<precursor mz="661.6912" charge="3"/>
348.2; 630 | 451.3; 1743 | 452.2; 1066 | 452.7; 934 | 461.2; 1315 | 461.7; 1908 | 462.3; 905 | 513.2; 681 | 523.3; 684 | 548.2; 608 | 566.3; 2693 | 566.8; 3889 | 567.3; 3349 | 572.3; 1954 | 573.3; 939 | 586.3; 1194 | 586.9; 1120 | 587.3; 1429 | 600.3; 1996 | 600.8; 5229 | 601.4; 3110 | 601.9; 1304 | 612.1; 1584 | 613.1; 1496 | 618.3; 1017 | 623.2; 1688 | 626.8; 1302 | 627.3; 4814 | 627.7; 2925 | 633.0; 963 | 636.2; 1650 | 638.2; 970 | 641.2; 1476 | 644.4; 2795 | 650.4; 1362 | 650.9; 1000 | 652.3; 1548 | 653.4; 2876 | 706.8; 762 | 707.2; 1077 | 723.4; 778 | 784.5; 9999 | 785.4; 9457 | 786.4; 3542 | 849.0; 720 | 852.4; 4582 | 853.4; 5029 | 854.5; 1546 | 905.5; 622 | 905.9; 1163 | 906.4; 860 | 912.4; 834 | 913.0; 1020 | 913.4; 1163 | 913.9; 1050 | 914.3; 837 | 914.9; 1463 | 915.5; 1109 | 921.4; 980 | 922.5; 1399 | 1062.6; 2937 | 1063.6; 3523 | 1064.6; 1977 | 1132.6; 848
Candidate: [+304.2071]-AFEAEPLHPDGNLIR (99%)
Elemental formula: C83[13C]7H140N22[15N]2O26; Mass error: -1.4 ppm; Intensity explained: 26%; Bonds covered: 7 of 14; Protein: Xanthine dehydrogenase, molybdenum binding subunit (KY5_3098c, A0A291Q9C1); Organism: Streptomyces formicae; Observed mass: 1982.052 Da
Peak assignments: [(572.3, "y5"), (784.5, "y7"), (921.4, "y8"), (461.7, "y8++"), (566.8, "y10++"), (523.3, "b2"), (652.3, "b3"), (723.4, "b4"), (852.4, "b5"), (1062.6, "b7"), (600.3, "b8++"), (706.8, "b10++"), (348.2, "a1"), (573.3, "y5 13C")]

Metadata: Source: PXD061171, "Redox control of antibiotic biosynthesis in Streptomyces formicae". The sample originates from Streptomyces formicae. Recorded for this sample: material: whole-cell biomass; medium: SFM agar; time: 5 days growth. The protein sample was treated with trypsin for digestion. Instrument used: Orbitrap Eclipse. Fragmentation used: CID. Fragment tolerance: 0.5 m/z.